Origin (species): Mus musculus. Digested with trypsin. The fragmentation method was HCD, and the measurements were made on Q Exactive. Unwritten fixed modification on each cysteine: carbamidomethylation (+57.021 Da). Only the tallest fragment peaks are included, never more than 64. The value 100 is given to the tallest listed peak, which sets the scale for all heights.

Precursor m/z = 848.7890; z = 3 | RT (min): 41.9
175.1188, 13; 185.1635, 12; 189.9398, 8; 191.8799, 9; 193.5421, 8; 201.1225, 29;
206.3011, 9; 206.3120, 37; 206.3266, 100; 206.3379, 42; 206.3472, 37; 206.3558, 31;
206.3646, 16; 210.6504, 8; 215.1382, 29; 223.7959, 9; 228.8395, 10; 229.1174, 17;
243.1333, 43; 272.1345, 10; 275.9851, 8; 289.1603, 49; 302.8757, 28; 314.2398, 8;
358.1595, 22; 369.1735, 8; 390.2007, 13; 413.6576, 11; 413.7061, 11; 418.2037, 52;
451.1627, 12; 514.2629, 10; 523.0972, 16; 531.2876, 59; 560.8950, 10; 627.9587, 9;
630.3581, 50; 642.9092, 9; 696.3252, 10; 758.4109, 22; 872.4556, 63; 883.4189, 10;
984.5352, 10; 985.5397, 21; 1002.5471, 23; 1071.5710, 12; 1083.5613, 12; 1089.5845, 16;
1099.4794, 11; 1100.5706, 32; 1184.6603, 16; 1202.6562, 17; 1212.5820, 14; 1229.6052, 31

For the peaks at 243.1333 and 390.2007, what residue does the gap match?
Measured gap 147.0674 versus residue mass 147.0684: a match to phenylalanine (F).

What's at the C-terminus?
Arginine (R)

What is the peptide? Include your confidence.
ELFLKEEISLLEDLNQVIENR (prob. 99%)

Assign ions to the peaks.
175.1188 [y1] | 201.1225 [internal IS] | 215.1382 [a2] | 229.1174 [internal DL] | 243.1333 [b2] | 272.1345 [y2-NH3] | 289.1603 [y2] | 358.1595 [internal LED] | 390.2007 [b3] | 418.2037 [y3] | 514.2629 [y4-NH3] | 531.2876 [y4] | 630.3581 [y5] | 758.4109 [y6] | 872.4556 [y7] | 984.5352 [b8-H2O] | 985.5397 [y8] | 1002.5471 [b8] | 1071.5710 [b9-H2O] | 1089.5845 [b9] | 1100.5706 [y9] | 1184.6603 [b10-H2O] | 1202.6562 [b10] | 1212.5820 [y10-NH3] | 1229.6052 [y10]

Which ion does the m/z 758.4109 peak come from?
Assignment for m/z 758.4109: y6, i.e. the last 6 residues (QVIENR), charge 1+.

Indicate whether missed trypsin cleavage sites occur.
Uncut after K5; total 1.

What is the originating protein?
Sarcalumenin (Srl, Q7TQ48), residues 304 to 324.